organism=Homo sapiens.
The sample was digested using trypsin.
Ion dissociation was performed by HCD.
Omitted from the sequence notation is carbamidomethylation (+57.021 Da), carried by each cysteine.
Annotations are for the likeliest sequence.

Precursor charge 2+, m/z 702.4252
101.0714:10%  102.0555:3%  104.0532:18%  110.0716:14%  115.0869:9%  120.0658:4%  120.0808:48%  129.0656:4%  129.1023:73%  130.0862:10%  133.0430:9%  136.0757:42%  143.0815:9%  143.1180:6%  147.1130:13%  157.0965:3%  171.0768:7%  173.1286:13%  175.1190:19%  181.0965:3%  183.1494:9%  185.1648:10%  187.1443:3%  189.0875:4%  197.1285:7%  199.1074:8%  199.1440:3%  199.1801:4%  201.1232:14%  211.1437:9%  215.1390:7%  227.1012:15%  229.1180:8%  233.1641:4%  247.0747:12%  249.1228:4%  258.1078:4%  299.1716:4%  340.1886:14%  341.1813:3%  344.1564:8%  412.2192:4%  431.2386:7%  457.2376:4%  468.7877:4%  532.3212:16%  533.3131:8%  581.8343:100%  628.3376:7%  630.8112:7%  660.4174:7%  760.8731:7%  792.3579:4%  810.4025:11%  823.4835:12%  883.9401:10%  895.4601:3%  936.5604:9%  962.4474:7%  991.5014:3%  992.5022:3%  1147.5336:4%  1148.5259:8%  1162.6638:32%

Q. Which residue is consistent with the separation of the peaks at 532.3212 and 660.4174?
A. Between the peaks lies a gap of 128.0962, matching lysine (K), for which the residue mass is 128.0950.

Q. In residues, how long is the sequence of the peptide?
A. It has 11 residues.

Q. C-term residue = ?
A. The residue is arginine (R).

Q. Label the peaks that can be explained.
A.
102.0555 imm E
120.0808 imm F
136.0757 imm Y
175.1190 y1
340.1886 internal IPE
468.7877 y7++
532.3212 y4
533.3131 y8++
581.8343 y9++
660.4174 y5
823.4835 y6
936.5604 y7
1162.6638 y9

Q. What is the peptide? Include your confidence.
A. KIPELYKPIFR [0.99]

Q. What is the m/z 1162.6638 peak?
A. m/z 1162.6638, ion y9, the last 9 residues (PELYKPIFR), charge 1+.